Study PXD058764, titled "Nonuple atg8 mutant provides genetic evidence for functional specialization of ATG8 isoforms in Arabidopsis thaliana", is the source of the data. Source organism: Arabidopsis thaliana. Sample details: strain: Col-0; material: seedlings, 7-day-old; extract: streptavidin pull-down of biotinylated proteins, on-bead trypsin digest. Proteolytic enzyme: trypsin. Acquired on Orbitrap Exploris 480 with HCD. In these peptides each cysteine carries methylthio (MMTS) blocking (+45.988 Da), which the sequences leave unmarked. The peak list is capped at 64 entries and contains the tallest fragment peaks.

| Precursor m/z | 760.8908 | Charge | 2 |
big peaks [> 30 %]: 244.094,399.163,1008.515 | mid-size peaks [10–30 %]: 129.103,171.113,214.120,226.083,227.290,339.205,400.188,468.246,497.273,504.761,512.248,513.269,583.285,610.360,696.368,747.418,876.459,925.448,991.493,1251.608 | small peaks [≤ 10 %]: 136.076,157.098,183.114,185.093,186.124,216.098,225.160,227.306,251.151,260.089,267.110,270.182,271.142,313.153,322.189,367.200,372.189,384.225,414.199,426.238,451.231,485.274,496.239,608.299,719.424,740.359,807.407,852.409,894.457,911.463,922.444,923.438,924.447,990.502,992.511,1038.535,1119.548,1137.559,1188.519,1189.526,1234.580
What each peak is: 129.10 int GV-28; 157.10 int GV; 171.11 b2; 185.09 int PS; 186.12 int VN-28; 214.12 int VN; 216.10 int SQ; 244.09 y2-18; 251.15 int IH; 267.11 int HE; 270.18 b3; 271.14 int GVN; 313.15 int PSQ; 322.19 int AIH; 367.20 b4-17; 384.23 b4; 399.16 y3; 426.24 int PSQL; 451.23 int AIHE; 485.27 a5; 496.24 b5-17; 497.27 int PSQLA; 504.76 y9(2+); 512.25 y4; 513.27 b5; 583.29 y5; 610.36 int PSQLAI; 696.37 y6; 807.41 b8-18; 911.46 y8; 990.50 y9-18; 991.49 y9-17; 992.51 b10-17; 1008.52 y9; 1119.55 y10-18; 1137.56 y10; 1234.58 y11-17; 1251.61 y11
Likeliest peptide: IGVNEPSQLAIHEN (prob. 0.99)
Theoretical neutral mass: 1519.7631 Da; Explained intensity: 72%; Backbone bonds with an ion: 9 of 13; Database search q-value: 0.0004; Measured neutral mass: 1519.767 Da; Termini: one end was not made by the enzyme; Order taken from the database: I1-G2, S7-Q8, H12-N14